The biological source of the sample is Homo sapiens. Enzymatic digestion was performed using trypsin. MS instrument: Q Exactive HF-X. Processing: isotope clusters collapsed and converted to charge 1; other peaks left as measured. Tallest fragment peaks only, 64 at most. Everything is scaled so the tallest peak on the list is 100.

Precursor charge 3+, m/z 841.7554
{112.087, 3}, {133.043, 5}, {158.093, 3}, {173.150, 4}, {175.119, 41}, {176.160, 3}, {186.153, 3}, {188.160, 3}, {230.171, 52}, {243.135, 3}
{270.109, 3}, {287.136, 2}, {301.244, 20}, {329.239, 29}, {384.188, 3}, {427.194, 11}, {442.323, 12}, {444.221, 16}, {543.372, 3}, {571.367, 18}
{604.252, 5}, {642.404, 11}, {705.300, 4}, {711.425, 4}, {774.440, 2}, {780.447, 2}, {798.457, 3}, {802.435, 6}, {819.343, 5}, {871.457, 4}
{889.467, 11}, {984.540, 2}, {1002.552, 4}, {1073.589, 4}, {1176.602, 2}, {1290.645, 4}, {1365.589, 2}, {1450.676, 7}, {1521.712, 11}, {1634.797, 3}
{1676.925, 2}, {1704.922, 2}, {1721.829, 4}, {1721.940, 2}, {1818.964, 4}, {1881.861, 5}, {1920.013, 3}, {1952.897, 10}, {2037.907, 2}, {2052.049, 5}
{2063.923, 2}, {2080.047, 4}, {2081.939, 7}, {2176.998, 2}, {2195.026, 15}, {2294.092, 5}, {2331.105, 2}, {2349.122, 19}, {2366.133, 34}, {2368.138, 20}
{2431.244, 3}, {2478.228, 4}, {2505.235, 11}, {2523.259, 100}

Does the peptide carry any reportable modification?
Yes (a TMT 6/10/11-plex tag on the N-terminus, carbamidomethylation on C5, carbamidomethylation on C9, a TMT 6/10/11-plex tag on K11 and carbamidomethylation on C14).

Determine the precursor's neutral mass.
The calculation (m/z − 1.00728) × 3 returns 2522.244 Da.

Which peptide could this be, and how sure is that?
[TMT6plex]-VLEAC[Carbamidomethyl]SIAC[Carbamidomethyl]NK[TMT6plex]NTC[Carbamidomethyl]PGDR
Conf.: 0.99

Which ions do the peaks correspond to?
  112.09 imm. R-NH3
  133.04 imm. C(cam)
  158.09 y1-NH3
  175.12 y1
  230.17 tag ion
  243.14 int(LE)
  270.11 int(PGD)
  301.24 a1
  329.24 b1
  427.19 y4-NH3
  442.32 b2
  444.22 y4
  543.37 a3
  571.37 b3
  604.25 y5
  642.40 b4
  705.30 y6
  774.44 a5
  802.44 b5
  819.34 y7
  871.46 b6-H2O
  889.47 b6
  984.54 b7-H2O
  1002.55 b7
  1073.59 b8
  1176.60 y8
  1290.65 y9
  1450.68 y10
  1521.71 y11
  1634.80 y12
  1676.93 a11
  1704.92 b11
  1721.83 y13
  1818.96 b12
  1881.86 y14
  1920.01 b13
  1952.90 y15
  2052.05 a14
  2063.92 y16-H2O
  2080.05 b14
  2081.94 y16
  2177.00 y17-H2O
  2195.03 y17
  2523.26 prec

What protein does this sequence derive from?
Serine hydroxymethyltransferase, cytosolic (SHMT1, P34896), residues 376 to 393.

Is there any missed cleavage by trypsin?
The peptide has 1, after K11.

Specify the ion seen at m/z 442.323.
The annotation at m/z 442.323 is b2, which stands for the first 2 residues (VL), charge 1+.

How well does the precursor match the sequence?
The expected m/z is 841.7555, making the error -0.1 ppm.